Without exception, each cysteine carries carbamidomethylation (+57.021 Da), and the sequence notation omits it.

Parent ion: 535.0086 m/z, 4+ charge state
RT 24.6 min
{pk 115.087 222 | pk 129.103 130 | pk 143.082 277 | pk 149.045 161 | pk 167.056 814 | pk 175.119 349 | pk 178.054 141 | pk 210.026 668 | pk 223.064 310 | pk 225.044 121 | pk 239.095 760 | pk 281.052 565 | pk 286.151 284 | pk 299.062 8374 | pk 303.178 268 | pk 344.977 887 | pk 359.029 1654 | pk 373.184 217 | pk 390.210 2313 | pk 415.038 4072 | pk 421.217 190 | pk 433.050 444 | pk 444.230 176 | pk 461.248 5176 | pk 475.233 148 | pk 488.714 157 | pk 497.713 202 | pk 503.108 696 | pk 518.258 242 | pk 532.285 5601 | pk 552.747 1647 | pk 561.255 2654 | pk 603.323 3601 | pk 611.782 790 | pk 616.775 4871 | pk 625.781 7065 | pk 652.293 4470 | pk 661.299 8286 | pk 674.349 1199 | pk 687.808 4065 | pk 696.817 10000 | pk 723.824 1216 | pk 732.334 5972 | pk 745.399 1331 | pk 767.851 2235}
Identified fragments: 175.12 (y_1) | 303.18 (y_2) | 390.21 (y_3) | 461.25 (y_4) | 532.29 (y_5) | 603.32 (y_6) | 745.40 (y_8) | 625.78 (b_10++) | 661.30 (b_11++) | 696.82 (b_12++) | 732.33 (b_13++) | 767.85 (b_14++) | 286.15 (y_2-NH3) | 373.18 (y_3-NH3) | 488.71 (b_8-H2O++) | 552.75 (b_9-H2O++) | 616.78 (b_10-H2O++) | 652.29 (b_11-H2O++) | 687.81 (b_12-H2O++) | 723.82 (b_13-NH3++) | 115.09 (int(AA-CO)) | 143.08 (int(AA))
Match: EQEGHRQEQQAAAAAAASQR
Match probability: 99%
Runners-up: none
Elemental formula: C84H137N33O33 | Mass error: -0.2 ppm | Explained intensity: 73% | Bonds covered: 10 of 19 | Species: Chlamydomonas reinhardtii | Observed mass: 2136.005 Da | Stretches of unproven order: E1-Q10

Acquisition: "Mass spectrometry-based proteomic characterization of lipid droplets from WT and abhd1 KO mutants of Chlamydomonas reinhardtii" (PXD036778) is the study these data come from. Source species: Chlamydomonas reinhardtii. Sample details: material: isolated lipid droplets; treatment: nitrogen starvation; genotype: wild type. The protease here was trypsin. Instrument for these spectra: Q Exactive HF.